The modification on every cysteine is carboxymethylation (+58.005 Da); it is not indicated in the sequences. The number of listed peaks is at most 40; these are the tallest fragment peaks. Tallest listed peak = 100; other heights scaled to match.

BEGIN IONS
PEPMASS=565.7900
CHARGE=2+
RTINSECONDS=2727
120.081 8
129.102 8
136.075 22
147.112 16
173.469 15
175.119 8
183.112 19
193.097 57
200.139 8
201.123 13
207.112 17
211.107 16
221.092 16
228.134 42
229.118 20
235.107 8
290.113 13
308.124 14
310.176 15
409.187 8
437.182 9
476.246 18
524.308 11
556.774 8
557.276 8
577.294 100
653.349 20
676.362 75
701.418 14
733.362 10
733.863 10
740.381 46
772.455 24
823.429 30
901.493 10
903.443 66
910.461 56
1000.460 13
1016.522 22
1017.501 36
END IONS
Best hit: LNYSETLYK (50%) / INYSETLYK (50%)
The I/L forms fit the peaks equally well.
Observed mass: 1129.565 Da
Annotated peaks for the leading candidate:
129.102  y1-H2O
136.075  imm. Y
147.112  y1
200.139  a2
211.107  b2-NH3
228.134  b2
310.176  y2
524.308  y4
557.276  prec-NH3^2+
653.349  y5
740.381  y6
903.443  y7
1000.460  y8-NH3
Probable co-eluting peptide: GYSFVTTAER/2 at m/z 565.78, with y1 175.119, b2 221.092, b3 308.124, y4 476.246, y5 577.294, y6 676.362, y7 823.429, y8 910.461

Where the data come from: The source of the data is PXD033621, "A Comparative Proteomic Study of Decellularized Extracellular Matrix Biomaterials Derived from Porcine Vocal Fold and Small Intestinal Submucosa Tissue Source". The sample material stems from Sus scrofa. Experimental condition: material: vocal fold; treatment: native (not decellularized). The proteins had been digested by trypsin. MS instrument: Orbitrap Fusion.